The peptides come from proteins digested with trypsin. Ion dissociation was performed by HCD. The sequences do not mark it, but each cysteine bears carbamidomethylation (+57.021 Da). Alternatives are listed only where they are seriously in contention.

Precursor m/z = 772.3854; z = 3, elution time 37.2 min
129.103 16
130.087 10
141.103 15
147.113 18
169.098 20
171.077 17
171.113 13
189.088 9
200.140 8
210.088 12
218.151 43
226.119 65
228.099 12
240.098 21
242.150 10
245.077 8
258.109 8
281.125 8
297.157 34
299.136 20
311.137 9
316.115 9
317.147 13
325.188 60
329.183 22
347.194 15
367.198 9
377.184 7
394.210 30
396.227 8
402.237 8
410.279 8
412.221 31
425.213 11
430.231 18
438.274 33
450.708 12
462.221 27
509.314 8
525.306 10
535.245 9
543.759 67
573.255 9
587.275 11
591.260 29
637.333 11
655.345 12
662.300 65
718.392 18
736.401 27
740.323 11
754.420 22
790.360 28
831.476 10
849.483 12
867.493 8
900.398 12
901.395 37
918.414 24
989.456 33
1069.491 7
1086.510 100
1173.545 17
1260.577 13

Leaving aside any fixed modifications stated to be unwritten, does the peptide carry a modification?
Yes, namely deamidation on N20.

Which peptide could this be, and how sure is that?
LGSTAPQVLSTSSPAQQAEN[Deamidated]EAK
Match confidence: near certain, 99%

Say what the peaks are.
y10 (1086.510), y10 2+ (543.759), y6 (662.300), int PQ (226.119), int PQV (325.188), y2 (218.151), y8-NH3 (901.395), int APQ (297.157), y9 (989.456), int PQVL (438.274), b5-H2O (412.221), y5 (591.260), y7 (790.360), y4 (462.221), b8-H2O (736.401), y8 (918.414), y3-H2O (329.183), int AP (169.098), b5 (430.231), y1 (147.113), int ST-H2O (171.077), y11 (1173.545), y1-H2O (129.103), int AP-CO (141.103), y3 (347.194), y12 (1260.577), b2 (171.113), int GSTA (317.147), b7 (655.345), y8-H2O 2+ (450.708), b9-H2O (849.483), int PAQQ (425.213), y11 2+ (587.275), b7-H2O (637.333), y1-NH3 (130.087), int PQVLS (525.306), y5-H2O (573.255), y10-NH3 2+ (535.245), int AEN[Deamidated] (316.115), int ST (189.088), b9 (867.493), a5 (402.237), y2-H2O (200.140), int APQV (396.227), int EN[Deamidated] (245.077), y10-NH3 (1069.491)

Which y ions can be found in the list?
y1, y2, y3, y4, y5, y6, y7, y8, y9, y10, y11 and y12.

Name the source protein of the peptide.
NSFL1 cofactor p47 (NSFL1C, Q9UNZ2), residues 260 to 282.

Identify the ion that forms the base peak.
It is y10 at m/z 1086.510: the last 10 residues (PAQQAENEAK), charge 1+.

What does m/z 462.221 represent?
Peak m/z 462.221 -> y4: the last 4 residues (NEAK), charge 1+.